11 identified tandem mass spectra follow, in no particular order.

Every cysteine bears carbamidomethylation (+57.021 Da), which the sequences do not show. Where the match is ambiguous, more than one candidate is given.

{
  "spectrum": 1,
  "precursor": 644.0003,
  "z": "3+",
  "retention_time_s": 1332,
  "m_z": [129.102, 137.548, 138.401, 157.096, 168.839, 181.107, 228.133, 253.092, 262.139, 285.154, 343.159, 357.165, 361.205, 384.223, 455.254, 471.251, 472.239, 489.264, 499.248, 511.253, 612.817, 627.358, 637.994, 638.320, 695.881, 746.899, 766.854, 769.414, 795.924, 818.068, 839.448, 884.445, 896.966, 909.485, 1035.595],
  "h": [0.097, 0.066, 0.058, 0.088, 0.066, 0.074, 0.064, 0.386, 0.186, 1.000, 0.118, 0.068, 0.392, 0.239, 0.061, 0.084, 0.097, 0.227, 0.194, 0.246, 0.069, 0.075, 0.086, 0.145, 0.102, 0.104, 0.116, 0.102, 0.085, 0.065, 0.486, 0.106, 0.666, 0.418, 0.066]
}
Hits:
- HDSVTPIRDPPLQQGNR (prob. 0.90)
Monoisotopic mass: 1928.9817 Da | Species: Caenorhabditis elegans | Order not shown by the fragments: V4-T5, P6-D9, P10-R17
Marked peaks: 909.485 (y8), 455.254 (y8(2+)), 695.881 (y12(2+)), 795.924 (y14(2+)), 839.448 (y15(2+)), 896.966 (y16(2+)), 253.092 (b2), 511.253 (b9(2+)), 637.994 (parent-H2O(3+)), 638.320 (parent-NH3(3+))

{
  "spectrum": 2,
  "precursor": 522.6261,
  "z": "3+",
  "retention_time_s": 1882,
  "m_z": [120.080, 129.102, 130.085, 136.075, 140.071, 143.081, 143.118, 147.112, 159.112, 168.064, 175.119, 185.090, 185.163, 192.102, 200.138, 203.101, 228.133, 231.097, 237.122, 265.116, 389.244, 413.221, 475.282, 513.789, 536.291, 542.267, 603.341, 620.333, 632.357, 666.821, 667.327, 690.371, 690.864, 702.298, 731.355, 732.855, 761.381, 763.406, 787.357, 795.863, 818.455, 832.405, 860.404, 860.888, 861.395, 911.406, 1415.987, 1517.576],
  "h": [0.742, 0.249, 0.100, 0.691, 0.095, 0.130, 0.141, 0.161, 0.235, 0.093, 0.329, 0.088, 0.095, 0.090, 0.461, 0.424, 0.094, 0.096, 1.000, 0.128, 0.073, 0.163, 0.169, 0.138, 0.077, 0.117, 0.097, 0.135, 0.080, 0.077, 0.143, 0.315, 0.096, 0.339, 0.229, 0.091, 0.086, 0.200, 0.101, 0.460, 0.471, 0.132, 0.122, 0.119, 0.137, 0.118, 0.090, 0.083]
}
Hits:
- AALAHELGLSQTQVK (prob. 0.90)
Monoisotopic mass: 1564.8573 Da | Species: Caenorhabditis elegans | Order not shown by the fragments: L3-A4, H5-G8, T12-V14
Marked peaks: 147.112 (y1), 475.282 (y4), 603.341 (y5), 690.371 (y6), 620.333 (y11(2+)), 143.081 (b2), 763.406 (b8), 129.102 (y1-H2O), 130.085 (y1-NH3)

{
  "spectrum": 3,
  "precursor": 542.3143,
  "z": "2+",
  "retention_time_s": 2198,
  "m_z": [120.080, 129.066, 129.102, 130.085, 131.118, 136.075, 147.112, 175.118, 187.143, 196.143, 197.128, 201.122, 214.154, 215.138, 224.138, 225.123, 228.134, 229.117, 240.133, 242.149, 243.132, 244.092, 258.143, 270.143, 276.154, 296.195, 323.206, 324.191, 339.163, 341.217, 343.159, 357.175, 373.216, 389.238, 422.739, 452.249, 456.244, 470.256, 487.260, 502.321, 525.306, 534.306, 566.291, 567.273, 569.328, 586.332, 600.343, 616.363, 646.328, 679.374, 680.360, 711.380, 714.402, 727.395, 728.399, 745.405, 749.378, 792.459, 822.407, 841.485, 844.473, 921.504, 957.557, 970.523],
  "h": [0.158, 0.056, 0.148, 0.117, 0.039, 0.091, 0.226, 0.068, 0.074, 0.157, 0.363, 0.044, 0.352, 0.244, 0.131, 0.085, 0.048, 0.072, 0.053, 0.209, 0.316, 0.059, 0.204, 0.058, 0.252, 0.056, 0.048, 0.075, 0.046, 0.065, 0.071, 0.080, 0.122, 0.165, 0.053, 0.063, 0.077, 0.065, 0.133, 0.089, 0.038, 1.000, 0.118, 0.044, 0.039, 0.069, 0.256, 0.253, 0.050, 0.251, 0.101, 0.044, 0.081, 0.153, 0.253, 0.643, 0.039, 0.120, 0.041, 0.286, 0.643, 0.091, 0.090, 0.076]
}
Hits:
- LELQLNPTR (prob. 0.90)
Monoisotopic mass: 1082.6084 Da | Species: Caenorhabditis elegans | Order not shown by the fragments: P7-T8
Marked peaks: 175.118 (y1), 373.216 (y3), 487.260 (y4), 600.343 (y5), 728.399 (y6), 841.485 (y7), 970.523 (y8), 243.132 (b2), 711.380 (y6-NH3), 225.123 (b2-H2O), 215.138 (a2)

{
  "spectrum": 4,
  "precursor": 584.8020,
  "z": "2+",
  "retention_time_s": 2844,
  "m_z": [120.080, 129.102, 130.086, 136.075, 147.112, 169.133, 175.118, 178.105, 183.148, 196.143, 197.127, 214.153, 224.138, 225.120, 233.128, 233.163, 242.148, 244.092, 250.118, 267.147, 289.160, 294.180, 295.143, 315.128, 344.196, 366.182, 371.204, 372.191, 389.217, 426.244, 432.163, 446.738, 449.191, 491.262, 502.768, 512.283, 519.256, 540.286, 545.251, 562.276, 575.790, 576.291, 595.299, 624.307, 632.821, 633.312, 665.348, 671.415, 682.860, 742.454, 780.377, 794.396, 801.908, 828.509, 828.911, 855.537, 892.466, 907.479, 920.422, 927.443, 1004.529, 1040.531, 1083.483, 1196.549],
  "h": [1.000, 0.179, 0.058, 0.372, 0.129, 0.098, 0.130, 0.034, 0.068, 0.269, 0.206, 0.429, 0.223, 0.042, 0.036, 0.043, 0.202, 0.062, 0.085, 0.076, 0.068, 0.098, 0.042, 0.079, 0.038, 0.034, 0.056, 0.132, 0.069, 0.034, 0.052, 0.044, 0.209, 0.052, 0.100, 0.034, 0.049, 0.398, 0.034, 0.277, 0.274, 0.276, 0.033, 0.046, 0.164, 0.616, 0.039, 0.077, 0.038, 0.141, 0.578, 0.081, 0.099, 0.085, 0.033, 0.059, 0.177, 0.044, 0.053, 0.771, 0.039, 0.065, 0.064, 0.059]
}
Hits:
- QLFFAICNR (prob. 0.99)
Monoisotopic mass: 1167.5859 Da | Species: Caenorhabditis elegans | Order not shown by the fragments: none
Marked peaks: 175.118 (y1), 289.160 (y2), 449.191 (y3), 562.276 (y4), 633.312 (y5), 780.377 (y6), 927.443 (y7), 1040.531 (y8), 242.148 (b2), 389.217 (b3), 432.163 (y3-NH3), 545.251 (y4-NH3), 224.138 (b2-H2O), 225.120 (b2-NH3), 371.204 (b3-H2O), 372.191 (b3-NH3), 519.256 (b4-NH3), 214.153 (a2), 575.790 (parent-H2O(2+)), 576.291 (parent-NH3(2+)), 267.147 (internal FF-CO), 295.143 (internal FF), 366.182 (internal FFA), 120.080 (immonium F)

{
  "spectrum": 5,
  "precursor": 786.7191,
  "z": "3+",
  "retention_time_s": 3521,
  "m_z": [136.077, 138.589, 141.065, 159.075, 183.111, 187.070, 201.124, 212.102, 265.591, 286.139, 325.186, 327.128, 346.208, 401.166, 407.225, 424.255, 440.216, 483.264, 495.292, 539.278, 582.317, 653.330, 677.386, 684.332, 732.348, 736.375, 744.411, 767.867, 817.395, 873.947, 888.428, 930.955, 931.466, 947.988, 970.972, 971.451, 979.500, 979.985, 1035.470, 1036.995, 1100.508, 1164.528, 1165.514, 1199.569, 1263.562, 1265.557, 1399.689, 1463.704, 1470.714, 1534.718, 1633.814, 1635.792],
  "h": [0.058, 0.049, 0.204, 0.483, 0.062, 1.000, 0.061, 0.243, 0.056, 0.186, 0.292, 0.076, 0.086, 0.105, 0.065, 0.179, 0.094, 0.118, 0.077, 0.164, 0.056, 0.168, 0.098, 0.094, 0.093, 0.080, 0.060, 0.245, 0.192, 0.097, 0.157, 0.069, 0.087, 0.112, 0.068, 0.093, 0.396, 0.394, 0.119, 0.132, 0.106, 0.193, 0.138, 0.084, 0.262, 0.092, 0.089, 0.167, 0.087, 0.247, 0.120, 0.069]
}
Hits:
- GEVDPNLVASIVEM(ox)GFSNHQAK (prob. 0.99)
Monoisotopic mass: 2357.1322 Da | Species: Caenorhabditis elegans | Order not shown by the fragments: G1-E2, S10-I11, G15-F16, S17-N18, Q20-K22
Marked peaks: 346.208 (y3), 483.264 (y4), 684.332 (y6), 888.428 (y8), 1035.470 (y9), 1164.528 (y10), 1263.562 (y11), 1463.704 (y13), 732.348 (y13(2+)), 1534.718 (y14), 767.867 (y14(2+)), 1633.814 (y15), 817.395 (y15(2+)), 873.947 (y16(2+)), 930.955 (y17(2+)), 979.500 (y18(2+)), 1036.995 (y19(2+)), 187.070 (b2), 286.139 (b3), 401.166 (b4), 1470.714 (b14), 201.124 (y2-NH3), 1100.508 (y10-CH4SO), 1199.569 (y11-CH4SO), 1399.689 (y13-CH4SO), 970.972 (y18-NH3(2+)), 159.075 (a2), 212.102 (internal PN), 325.186 (internal PNL), 327.128 (internal DPN), 424.255 (internal PNLV), 440.216 (internal DPNL), 495.292 (internal PNLVA)

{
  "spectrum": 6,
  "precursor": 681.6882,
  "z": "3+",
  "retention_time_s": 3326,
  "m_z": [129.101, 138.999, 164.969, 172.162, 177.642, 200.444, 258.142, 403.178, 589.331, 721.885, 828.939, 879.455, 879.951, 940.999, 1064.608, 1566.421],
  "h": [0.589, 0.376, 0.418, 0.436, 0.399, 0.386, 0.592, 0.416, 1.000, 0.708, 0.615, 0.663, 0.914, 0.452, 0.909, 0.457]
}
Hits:
- DGITDVSYQSIFKPIMTK (prob. 0.90)
Monoisotopic mass: 2042.0394 Da | Species: Caenorhabditis elegans | Order not shown by the fragments: D1-I3, D5-V6, S7-Q9, S10-K13, P14-K18
Marked peaks: 589.331 (y5), 1064.608 (y9), 721.885 (y12(2+)), 828.939 (y14(2+)), 879.455 (y15(2+)), 129.101 (y1-H2O), 258.142 (a3), 403.178 (internal TDVS), 879.951 (y15(2+) iso1)

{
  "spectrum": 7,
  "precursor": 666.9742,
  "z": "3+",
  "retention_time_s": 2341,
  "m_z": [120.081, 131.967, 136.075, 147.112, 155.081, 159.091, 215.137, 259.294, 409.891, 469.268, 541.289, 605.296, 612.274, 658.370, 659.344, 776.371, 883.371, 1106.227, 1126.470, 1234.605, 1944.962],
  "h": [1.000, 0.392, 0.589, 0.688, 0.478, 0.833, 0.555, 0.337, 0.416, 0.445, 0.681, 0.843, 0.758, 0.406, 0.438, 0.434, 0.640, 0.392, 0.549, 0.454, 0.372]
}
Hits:
- FCKPGSVPGWDYPDM(ox)VK (prob. 0.90)
Monoisotopic mass: 1997.9016 Da | Species: Caenorhabditis elegans | Order not shown by the fragments: F1-V7, G9-W10, D11-Y12, P13-V16
Marked peaks: 147.112 (y1), 605.296 (y5), 883.371 (y7), 1126.470 (y9), 612.274 (y10(2+)), 776.371 (b7), 155.081 (internal PG), 120.081 (immonium F), 136.075 (immonium Y), 159.091 (immonium W)

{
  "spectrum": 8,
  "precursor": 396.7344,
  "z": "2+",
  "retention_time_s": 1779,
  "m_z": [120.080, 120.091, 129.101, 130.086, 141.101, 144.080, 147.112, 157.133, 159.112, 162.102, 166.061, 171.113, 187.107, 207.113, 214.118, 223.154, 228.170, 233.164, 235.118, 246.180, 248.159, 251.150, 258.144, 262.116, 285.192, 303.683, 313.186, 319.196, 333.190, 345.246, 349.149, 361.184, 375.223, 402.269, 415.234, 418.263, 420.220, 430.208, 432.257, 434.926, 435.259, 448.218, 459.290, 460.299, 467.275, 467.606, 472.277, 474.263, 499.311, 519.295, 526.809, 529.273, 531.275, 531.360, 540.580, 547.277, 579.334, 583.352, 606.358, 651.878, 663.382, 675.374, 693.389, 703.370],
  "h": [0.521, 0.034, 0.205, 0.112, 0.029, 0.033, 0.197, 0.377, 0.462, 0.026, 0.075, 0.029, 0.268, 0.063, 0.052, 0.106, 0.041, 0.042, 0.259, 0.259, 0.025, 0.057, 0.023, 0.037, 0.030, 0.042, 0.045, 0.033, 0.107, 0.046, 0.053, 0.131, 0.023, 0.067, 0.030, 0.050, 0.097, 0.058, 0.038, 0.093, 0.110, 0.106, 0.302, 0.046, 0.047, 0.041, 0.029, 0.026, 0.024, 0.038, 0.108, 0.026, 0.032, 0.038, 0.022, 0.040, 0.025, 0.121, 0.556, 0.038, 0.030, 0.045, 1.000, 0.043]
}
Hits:
- VSFGGVVK (prob. 0.99)
Monoisotopic mass: 791.4541 Da | Species: Caenorhabditis elegans | Order not shown by the fragments: none
Marked peaks: 147.112 (y1), 246.180 (y2), 345.246 (y3), 402.269 (y4), 459.290 (y5), 606.358 (y6), 303.683 (y6(2+)), 693.389 (y7), 187.107 (b2), 448.218 (b5), 129.101 (y1-H2O), 130.086 (y1-NH3), 228.170 (y2-H2O), 675.374 (y7-H2O), 430.208 (b5-H2O), 529.273 (b6-H2O), 159.112 (a2), 420.220 (a5), 214.118 (internal GGV), 262.116 (internal FGG), 313.186 (internal GGVV), 349.149 (internal SFGG), 361.184 (internal FGGV), 120.080 (immonium F)

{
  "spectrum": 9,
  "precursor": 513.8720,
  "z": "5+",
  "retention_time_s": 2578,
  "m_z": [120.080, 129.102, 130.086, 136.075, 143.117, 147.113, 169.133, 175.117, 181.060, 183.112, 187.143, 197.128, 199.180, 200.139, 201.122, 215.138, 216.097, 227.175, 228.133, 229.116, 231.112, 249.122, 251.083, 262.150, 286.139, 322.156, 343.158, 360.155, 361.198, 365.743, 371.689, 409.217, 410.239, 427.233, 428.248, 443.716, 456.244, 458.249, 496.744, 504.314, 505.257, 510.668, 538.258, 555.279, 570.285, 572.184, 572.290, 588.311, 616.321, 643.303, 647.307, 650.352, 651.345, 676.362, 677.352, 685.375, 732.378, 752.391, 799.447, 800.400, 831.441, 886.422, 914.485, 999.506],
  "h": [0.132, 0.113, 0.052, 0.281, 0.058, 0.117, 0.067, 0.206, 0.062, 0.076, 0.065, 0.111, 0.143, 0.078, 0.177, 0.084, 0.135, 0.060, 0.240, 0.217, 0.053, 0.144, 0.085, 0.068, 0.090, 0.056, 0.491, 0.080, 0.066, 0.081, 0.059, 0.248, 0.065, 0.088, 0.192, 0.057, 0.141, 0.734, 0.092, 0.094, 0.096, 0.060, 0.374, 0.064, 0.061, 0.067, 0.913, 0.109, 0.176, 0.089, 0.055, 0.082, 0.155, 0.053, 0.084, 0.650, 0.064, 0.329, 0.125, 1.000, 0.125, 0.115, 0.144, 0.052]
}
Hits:
- SQLEHILLRPDTYIGSVEHTEK (prob. 0.90)
Monoisotopic mass: 2564.3235 Da | Species: Caenorhabditis elegans | Order not shown by the fragments: S1-Q2, L3-Y13, G15-S16, E18-E21
Marked peaks: 147.113 (y1), 643.303 (y5), 322.156 (y5(2+)), 371.689 (y6(2+)), 886.422 (y8), 443.716 (y8(2+)), 999.506 (y9), 216.097 (b2), 129.102 (y1-H2O), 130.086 (y1-NH3), 249.122 (y4-NH3(2+)), 136.075 (immonium Y)

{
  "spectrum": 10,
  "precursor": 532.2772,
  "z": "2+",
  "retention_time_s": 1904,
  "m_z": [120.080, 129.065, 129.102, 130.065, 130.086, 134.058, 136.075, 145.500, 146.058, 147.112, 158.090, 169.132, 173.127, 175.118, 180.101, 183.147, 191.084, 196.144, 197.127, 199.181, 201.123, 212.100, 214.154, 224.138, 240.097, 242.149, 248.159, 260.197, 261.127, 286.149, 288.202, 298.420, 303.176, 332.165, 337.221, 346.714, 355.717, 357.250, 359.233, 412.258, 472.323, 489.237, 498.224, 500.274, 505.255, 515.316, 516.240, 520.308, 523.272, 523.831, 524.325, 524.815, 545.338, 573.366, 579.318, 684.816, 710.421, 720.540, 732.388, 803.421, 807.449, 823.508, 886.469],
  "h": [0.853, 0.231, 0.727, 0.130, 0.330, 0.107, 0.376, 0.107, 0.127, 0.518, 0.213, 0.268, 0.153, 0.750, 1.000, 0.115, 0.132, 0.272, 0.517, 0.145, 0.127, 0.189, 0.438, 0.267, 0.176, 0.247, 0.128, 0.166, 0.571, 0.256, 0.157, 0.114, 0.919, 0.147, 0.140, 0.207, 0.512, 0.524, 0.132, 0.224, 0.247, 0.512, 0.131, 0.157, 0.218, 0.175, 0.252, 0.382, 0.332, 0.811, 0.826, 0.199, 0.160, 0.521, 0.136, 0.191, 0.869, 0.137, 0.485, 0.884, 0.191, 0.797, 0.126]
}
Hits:
- LM(ox)APDYPIK (prob. 0.99)
Monoisotopic mass: 1062.5420 Da | Species: Caenorhabditis elegans | Order not shown by the fragments: L1-M2, P4-D5
Marked peaks: 147.112 (y1), 260.197 (y2), 357.250 (y3), 520.308 (y4), 732.388 (y6), 803.421 (y7), 261.127 (b2), 332.165 (b3), 129.102 (y1-H2O), 130.086 (y1-NH3), 886.469 (y8-CH4SO), 197.127 (b2-CH4SO), 500.274 (parent-CH4SO(2+)), 523.272 (parent-H2O(2+)), 136.075 (immonium Y)

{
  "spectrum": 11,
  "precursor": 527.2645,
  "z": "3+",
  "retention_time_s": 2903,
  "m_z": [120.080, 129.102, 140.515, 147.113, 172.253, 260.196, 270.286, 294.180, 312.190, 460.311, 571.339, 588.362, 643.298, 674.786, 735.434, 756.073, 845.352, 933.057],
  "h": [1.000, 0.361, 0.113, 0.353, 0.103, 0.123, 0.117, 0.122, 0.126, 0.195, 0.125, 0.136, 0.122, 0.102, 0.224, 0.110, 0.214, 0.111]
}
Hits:
- TPIDTDSDFQSLLK (prob. 0.98)
Monoisotopic mass: 1578.7777 Da | Species: Caenorhabditis elegans | Order not shown by the fragments: T1-I3, D4-D6, S7-D8, S11-L12
Marked peaks: 147.113 (y1), 260.196 (y2), 460.311 (y4), 588.362 (y5), 735.434 (y6), 312.190 (b3), 643.298 (b6), 845.352 (b8), 129.102 (y1-H2O), 571.339 (y5-NH3), 294.180 (b3-H2O), 120.080 (immonium F)

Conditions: Sample source (organism): Caenorhabditis elegans. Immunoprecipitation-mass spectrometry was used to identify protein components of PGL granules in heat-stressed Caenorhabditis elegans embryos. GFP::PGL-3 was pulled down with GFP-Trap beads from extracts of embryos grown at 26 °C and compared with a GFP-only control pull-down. Sample conditions: material: embryos; treatment: heat stress (26 °C); extract: GFP-Trap immunoprecipitation. Proteins were digested with trypsin. Acquisition details: instrument Orbitrap Exploris 480, fragmentation HCD.